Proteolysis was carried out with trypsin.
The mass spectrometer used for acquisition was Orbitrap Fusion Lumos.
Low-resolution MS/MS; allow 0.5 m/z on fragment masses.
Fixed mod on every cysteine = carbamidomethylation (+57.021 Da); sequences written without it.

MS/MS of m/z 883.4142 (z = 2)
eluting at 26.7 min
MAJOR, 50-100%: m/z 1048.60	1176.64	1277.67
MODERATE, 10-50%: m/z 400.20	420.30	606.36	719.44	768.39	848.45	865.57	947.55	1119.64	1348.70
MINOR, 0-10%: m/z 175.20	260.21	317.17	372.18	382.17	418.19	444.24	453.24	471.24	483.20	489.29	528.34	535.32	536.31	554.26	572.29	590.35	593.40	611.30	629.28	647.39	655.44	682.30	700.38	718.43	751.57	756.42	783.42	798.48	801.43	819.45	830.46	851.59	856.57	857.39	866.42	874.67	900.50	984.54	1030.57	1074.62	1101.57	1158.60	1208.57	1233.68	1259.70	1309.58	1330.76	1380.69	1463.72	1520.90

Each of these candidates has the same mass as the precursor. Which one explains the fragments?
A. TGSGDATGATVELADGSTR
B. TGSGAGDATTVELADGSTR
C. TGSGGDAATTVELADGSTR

A; TGSGDATGATVELADGSTR. Matched b and y ions stand at 20 for A, 13 for B and 13 for C.

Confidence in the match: secure, 99%
Labelled peaks:
175.20 → y1 +R
420.30 → y4 +GST
535.32 → y5 +D
606.36 → y6 +A
719.44 → y7 +L
848.45 → y8 +E
947.55 → y9 +V
1048.60 → y10 +T
1119.64 → y11 +A
1176.64 → y12 +G
1277.67 → y13 +T
1348.70 → y14 +A
1463.72 → y15 +D
1520.90 → y16 +G
418.19 → b5
489.29 → b6 +A
590.35 → b7 +T
647.39 → b8 +G
718.43 → b9 +A
819.45 → b10 +T
830.46 → y8-H2O
1030.57 → y10-H2O
1101.57 → y11-H2O
1158.60 → y12-H2O
1259.70 → y13-H2O
1330.76 → y14-H2O
400.20 → b5-H2O
471.24 → b6-H2O
572.29 → b7-H2O
629.28 → b8-H2O
700.38 → b9-H2O
801.43 → b10-H2O
900.50 → b11-H2O
874.67 → parent-H2O^2+
536.31 → y5 isotope